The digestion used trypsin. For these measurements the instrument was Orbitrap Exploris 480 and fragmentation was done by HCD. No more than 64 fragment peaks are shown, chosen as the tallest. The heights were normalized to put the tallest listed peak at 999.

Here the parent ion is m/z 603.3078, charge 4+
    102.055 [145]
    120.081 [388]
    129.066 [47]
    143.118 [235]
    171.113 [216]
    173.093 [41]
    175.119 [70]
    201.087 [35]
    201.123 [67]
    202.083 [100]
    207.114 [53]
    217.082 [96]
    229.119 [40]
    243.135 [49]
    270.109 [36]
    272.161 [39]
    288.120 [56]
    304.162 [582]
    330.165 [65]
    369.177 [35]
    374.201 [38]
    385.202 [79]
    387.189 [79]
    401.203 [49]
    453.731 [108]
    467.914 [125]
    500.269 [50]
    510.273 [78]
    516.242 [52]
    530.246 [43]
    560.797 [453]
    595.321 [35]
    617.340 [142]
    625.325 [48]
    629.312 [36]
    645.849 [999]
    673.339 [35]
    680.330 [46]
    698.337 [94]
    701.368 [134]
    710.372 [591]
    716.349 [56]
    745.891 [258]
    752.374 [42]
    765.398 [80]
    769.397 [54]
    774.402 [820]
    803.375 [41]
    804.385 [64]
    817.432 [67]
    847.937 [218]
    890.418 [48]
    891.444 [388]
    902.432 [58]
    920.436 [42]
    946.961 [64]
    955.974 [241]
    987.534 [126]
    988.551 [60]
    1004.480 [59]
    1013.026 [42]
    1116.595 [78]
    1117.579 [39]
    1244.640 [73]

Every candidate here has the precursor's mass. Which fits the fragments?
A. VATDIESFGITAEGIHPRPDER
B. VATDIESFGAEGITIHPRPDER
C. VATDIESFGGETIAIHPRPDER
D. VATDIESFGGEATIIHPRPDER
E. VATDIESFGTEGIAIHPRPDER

Chosen: B (VATDIESFGAEGITIHPRPDER). The counts of b and y ions that match are 19 for A, 24 for B, 19 for C, 20 for D and 19 for E.

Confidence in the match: 0.99
Assignments: 102.055 imm. E; 120.081 imm. F; 129.066 internal-GA; 143.118 a2; 171.113 b2; 173.093 internal-AT; 175.119 y1; 201.087 internal-AE; 201.123 internal-DI-CO; 217.082 internal-TD; 229.119 internal-DI; 243.135 internal-IE; 270.109 internal-ATD-H2O; 272.161 b3; 288.120 internal-ATD; 304.162 y2; 330.165 internal-TDI; 369.177 b4-H2O; 374.201 y9 3+; 385.202 y6 2+; 387.189 b4; 401.203 internal-ATDI; 453.731 y7 2+; 500.269 b5; 510.273 y8 2+; 516.242 y4; 560.797 y9 2+; 617.340 y10 2+; 629.312 b6; 645.849 y11 2+; 698.337 b7-H2O; 701.368 y12-H2O 2+; 710.372 y12 2+; 716.349 b7; 745.891 y13 2+; 752.374 y6-NH3; 765.398 y14-H2O 2+; 769.397 y6; 774.402 y14 2+; 847.937 y15 2+; 891.444 y16 2+; 902.432 b9-H2O; 920.436 b9; 946.961 y17-H2O 2+; 955.974 y17 2+